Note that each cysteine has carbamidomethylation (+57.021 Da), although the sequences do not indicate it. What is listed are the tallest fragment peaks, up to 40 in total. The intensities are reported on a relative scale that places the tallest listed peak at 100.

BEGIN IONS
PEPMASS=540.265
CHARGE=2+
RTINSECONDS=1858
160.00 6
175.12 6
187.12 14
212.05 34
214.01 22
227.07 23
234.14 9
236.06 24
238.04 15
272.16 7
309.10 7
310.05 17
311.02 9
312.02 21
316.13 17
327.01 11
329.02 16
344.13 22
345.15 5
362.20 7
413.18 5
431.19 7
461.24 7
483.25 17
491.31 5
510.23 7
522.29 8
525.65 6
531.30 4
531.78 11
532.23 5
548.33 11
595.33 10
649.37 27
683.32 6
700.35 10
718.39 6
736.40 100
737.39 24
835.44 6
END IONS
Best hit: (ac)-SDVSTSVQSK
Confidence: near certain, 99%
Calculated monoisotopic mass: 1078.5142 Da | From protein: LINE-1 type transposase domain-containing protein 1 (L1TD1, Q5T7N2) | Location: 2-11 | Species: Homo sapiens | Order not shown by the fragments: S1-D2, S9-K10
Assignments:
b2-H2O	227.07
y2	234.14
a3	316.13
b3	344.13
y3	362.20
b4-H2O	413.18
b4	431.19
y4	461.24
b5	532.23
y5	548.33
y6	649.37
b7-H2O	700.35
y7	736.40
y7 isotope	737.39
y8	835.44

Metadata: The sample is from Homo sapiens. The protease used was trypsin. Instrument = Orbitrap Fusion Lumos; fragmentation = HCD. Fragment m/z values are accurate only to about 0.5.